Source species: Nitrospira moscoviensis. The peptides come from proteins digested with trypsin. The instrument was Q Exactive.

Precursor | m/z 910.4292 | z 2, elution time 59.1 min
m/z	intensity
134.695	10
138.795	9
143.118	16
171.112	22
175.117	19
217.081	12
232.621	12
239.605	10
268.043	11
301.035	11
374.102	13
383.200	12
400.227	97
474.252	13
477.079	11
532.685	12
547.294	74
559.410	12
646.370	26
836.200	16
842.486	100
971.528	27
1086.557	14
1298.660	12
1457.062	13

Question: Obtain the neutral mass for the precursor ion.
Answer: From (m/z − 1.00728) × 2 we get 1818.844 Da.

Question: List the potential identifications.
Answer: {"GLASEEM(ox)DEPVVFPQR": "99%"}

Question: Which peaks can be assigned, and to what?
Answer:
  143.118 a(2)
  171.112 b(2)
  175.117 y(1)
  217.081 internal SE
  383.200 y(3)-NH3
  400.227 y(3)
  547.294 y(4)
  646.370 y(5)
  842.486 y(7)
  971.528 y(8)
  1086.557 y(9)

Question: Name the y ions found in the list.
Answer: y1, y3, y4, y5, y7, y8 and y9.